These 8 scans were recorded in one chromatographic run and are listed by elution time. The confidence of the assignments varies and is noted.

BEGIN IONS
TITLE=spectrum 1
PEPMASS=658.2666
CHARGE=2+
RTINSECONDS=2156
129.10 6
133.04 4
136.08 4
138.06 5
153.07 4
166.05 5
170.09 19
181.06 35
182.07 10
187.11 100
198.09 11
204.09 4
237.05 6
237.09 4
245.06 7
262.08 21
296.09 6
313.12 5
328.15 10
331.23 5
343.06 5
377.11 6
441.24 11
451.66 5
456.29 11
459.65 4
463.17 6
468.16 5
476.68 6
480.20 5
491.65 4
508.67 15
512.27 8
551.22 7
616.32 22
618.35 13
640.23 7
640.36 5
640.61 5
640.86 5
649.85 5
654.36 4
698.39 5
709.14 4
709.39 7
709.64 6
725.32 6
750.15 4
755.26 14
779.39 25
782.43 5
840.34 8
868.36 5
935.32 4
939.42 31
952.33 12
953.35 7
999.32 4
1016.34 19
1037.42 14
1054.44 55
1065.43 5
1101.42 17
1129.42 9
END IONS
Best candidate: NM[+15.9949]DC[+57.0215]YC[+57.0215]RIPA
Confidence: 0.99
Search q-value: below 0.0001
Precursor neutral mass: 1314.519 Da
Residues whose order the peaks leave open: N1-M2, P9-A10
Interpreted peaks: 187.11 is y2 +PA; 456.29 is y4 +RI; 616.32 is y5 +C[+57.0215]; 779.39 is y6 +Y; 939.42 is y7 +C[+57.0215]; 1054.44 is y8 +D; 262.08 is b2 +NM[+15.9949]; 377.11 is b3 +D; 1016.34 is b7; 508.67 is b7^2; 1129.42 is b8 +I; 1037.42 is y8-NH3; 198.09 is b2-CH4SO; 245.06 is b2-NH3; 313.12 is b3-CH4SO; 952.33 is b7-CH4SO; 999.32 is b7-NH3; 1065.43 is b8-CH4SO; 1101.42 is a8; 480.20 is YC[+57.0215]R internal; 640.23 is C[+57.0215]YC[+57.0215]R internal; 133.04 is imm(C(cam)); 136.08 is imm(Y)

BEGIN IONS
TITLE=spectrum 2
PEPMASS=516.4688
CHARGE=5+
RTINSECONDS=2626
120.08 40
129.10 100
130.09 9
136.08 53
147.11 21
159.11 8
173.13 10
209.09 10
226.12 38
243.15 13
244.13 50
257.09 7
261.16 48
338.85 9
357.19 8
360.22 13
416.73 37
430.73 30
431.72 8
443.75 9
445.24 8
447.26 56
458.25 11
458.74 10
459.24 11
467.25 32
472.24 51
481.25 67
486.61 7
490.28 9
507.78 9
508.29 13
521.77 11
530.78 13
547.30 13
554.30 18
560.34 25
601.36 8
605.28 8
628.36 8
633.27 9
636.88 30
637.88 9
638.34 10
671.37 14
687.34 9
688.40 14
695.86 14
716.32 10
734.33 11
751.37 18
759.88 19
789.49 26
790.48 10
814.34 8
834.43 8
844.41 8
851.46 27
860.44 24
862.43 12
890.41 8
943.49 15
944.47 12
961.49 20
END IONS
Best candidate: VKAHYGGFTVQN[-17.0265]EANKYQISVNK
Confidence: 0.60
Lower-ranked matches: VKAHYGGFTVQNEAN[-17.0265]KYQISVNK 0.10
Too few site-determining ions to place the modification firmly.
Precursor neutral mass: 2577.308 Da
Interpreted peaks under the best match: 147.11 is y1 +K; 261.16 is y2 +N; 360.22 is y3 +V; 447.26 is y4 +S; 560.34 is y5 +I; 688.40 is y6 +Q; 851.46 is y7 +Y; 490.28 is y8^2 +K; 547.30 is y9^2 +N; 695.86 is y12^2 +N[-17.0265]EA; 759.88 is y13^2 +Q; 357.19 is b7^2; 860.44 is b8 +F; 430.73 is b8^2; 961.49 is b9 +T; 481.25 is b9^2; 530.78 is b10^2 +V; 129.10 is y1-H2O; 130.09 is y1-NH3; 243.15 is y2-H2O; 244.13 is y2-NH3; 671.37 is y6-NH3; 834.43 is y7-NH3; 687.34 is y12-NH3^2; 751.37 is y13-NH3^2; 638.34 is b6-H2O; 943.49 is b9-H2O; 944.47 is b9-NH3; 472.24 is b9-H2O^2; 521.77 is b10-H2O^2; 120.08 is imm(F); 136.08 is imm(Y)

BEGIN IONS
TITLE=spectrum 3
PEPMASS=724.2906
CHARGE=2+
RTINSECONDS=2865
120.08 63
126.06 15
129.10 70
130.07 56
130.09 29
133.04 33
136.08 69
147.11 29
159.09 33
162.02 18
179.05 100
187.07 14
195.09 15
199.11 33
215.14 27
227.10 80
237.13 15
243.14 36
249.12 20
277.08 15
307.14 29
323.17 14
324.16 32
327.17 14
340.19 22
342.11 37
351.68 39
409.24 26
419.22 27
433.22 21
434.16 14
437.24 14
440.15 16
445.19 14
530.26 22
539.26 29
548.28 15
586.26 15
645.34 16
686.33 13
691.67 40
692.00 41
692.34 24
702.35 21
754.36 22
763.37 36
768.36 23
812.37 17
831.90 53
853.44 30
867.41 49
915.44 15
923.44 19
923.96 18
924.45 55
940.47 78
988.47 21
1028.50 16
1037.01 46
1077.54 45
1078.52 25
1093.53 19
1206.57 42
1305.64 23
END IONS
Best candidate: LESDVSAQM[+15.9949]EYC[+57.0215]
Confidence: 0.75
Precursor neutral mass: 1446.567 Da
Interpreted peaks: 179.05 is y1 +C[+57.0215]; 342.11 is y2 +Y; 243.14 is b2 +LE; 445.19 is b4 +SD; 812.37 is b8-H2O; 215.14 is a2; 133.04 is imm(C(cam)); 136.08 is imm(Y)

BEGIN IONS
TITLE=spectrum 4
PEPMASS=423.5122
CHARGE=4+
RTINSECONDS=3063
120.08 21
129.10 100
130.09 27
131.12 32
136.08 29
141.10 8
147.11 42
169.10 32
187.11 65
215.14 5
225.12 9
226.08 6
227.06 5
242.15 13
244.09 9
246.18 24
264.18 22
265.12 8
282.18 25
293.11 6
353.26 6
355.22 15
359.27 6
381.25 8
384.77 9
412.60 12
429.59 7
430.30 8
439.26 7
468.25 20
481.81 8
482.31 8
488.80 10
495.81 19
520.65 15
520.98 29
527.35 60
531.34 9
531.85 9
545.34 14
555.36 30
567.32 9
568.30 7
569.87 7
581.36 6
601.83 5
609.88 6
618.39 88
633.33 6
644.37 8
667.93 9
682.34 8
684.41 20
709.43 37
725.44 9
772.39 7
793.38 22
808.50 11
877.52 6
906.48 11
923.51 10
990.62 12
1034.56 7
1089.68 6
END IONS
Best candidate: LQDVPVRDLKPAIVK
Confidence: 0.99
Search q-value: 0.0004
Precursor neutral mass: 1690.020 Da
Residues whose order the peaks leave open: L1-Q2, V6-D8, L9-K10
Interpreted peaks: 147.11 is y1 +K; 246.18 is y2 +V; 359.27 is y3 +I; 430.30 is y4 +A; 527.35 is y5 +P; 264.18 is y5^2; 384.77 is y7^2 +LK; 569.87 is y10^2 +VRD; 618.39 is y11^2 +P; 412.60 is y11^3; 667.93 is y12^2 +V; 725.44 is y13^2 +D; 242.15 is b2 +LQ; 129.10 is y1-H2O; 130.09 is y1-NH3; 609.88 is y11-NH3^2; 225.12 is b2-NH3; 282.18 is PAI internal; 381.25 is PAIV internal; 468.25 is PVRD internal; 709.43 is PVRDLK internal

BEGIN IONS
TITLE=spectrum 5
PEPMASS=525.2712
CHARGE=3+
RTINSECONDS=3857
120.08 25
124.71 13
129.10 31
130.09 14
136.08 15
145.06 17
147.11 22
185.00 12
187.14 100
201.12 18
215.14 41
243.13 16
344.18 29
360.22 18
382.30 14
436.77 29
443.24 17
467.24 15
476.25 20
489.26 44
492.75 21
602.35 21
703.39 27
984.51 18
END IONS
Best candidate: TLEVEPSDTIENVK
Confidence: 0.99
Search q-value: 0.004
Precursor neutral mass: 1572.792 Da
Residues whose order the peaks leave open: T1-L2, E5-D8, N12-V13
Interpreted peaks: 147.11 is y1 +K; 360.22 is y3 +NV; 489.26 is y4 +E; 602.35 is y5 +I; 703.39 is y6 +T; 215.14 is b2 +TL; 344.18 is b3 +E; 443.24 is b4 +V; 129.10 is y1-H2O; 130.09 is y1-NH3; 984.51 is y9-H2O; 492.75 is y9-H2O^2; 187.14 is a2; 243.13 is LE internal

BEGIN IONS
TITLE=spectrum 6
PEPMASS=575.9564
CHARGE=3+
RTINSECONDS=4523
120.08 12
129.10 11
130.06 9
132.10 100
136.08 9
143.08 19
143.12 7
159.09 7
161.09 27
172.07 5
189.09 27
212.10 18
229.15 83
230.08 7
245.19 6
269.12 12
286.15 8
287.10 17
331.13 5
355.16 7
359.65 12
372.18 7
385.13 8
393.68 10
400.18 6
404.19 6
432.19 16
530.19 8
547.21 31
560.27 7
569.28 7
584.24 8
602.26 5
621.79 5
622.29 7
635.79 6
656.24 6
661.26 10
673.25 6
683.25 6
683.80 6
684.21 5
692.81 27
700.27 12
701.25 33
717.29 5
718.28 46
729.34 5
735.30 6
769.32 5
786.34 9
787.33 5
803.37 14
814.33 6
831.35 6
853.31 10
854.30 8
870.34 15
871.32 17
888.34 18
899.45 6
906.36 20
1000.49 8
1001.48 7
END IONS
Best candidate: SC[+57.0215]HTGLGRSAGWNIPI
Confidence: 0.70
Precursor neutral mass: 1724.847 Da
Interpreted peaks: 132.10 is y1 +I; 229.15 is y2 +P; 385.13 is b3 +SC[+57.0215]H; 635.79 is b12^2; 692.81 is b13^2 +N; 683.80 is b13-H2O^2; 159.09 is imm(W)

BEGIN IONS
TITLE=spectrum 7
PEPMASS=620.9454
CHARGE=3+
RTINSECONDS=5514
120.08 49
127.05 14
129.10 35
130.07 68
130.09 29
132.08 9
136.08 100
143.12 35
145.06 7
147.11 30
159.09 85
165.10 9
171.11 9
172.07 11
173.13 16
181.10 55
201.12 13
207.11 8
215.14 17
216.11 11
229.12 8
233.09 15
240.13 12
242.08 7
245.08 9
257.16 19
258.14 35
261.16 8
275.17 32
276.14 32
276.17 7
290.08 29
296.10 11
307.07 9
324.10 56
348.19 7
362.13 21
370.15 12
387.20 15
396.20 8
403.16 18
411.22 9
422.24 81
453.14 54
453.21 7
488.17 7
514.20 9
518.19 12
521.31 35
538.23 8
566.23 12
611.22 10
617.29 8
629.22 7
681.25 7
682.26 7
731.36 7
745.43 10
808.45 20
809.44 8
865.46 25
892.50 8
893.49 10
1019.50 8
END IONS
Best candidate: YC[+57.0215]EIDGSGNGWTVFQK
Confidence: 0.99
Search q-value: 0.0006
Precursor neutral mass: 1859.814 Da
Residues whose order the peaks leave open: Y1-C2, D5-N9, G10-T12
Interpreted peaks: 147.11 is y1 +K; 275.17 is y2 +Q; 422.24 is y3 +F; 521.31 is y4 +V; 261.16 is y4^2; 865.46 is y7 +GWT; 324.10 is b2 +YC[+57.0215]; 453.14 is b3 +E; 566.23 is b4 +I; 129.10 is y1-H2O; 130.09 is y1-NH3; 257.16 is y2-H2O; 258.14 is y2-NH3; 396.20 is y6-NH3^2; 1019.50 is y9-NH3; 296.10 is a2; 538.23 is a4; 127.05 is GS-H2O internal; 145.06 is GS internal; 172.07 is GN internal; 173.13 is TV-CO internal; 201.12 is TV internal; 229.12 is ID internal; 276.14 is FQ internal; 290.08 is C[+57.0215]E internal; 348.19 is TVF internal; 387.20 is WTV internal; 403.16 is C[+57.0215]EI internal; 518.19 is C[+57.0215]EID internal; 120.08 is imm(F); 136.08 is imm(Y); 159.09 is imm(W)

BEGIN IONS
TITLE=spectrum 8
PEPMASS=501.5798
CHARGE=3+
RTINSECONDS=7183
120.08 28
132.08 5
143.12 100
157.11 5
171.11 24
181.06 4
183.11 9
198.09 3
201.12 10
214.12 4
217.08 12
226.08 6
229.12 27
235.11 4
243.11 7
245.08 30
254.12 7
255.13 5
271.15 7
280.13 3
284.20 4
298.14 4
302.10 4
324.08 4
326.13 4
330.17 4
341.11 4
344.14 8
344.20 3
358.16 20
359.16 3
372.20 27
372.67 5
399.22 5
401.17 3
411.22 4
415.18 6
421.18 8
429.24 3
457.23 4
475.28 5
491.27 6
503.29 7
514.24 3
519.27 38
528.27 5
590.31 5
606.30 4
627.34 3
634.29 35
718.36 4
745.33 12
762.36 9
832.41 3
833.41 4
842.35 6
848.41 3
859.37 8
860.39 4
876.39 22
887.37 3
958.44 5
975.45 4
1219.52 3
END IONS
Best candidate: no reliable match
Precursor neutral mass: 1501.718 Da

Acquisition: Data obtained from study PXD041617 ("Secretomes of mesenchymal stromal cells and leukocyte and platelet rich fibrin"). organism=Homo sapiens. Recorded for this sample: material: L-PRF conditioned medium; extract: conditioned medium, 3 kDa ultrafiltration. The proteins underwent trypsin digestion. How were the spectra acquired? On LTQ Orbitrap Elite, using HCD.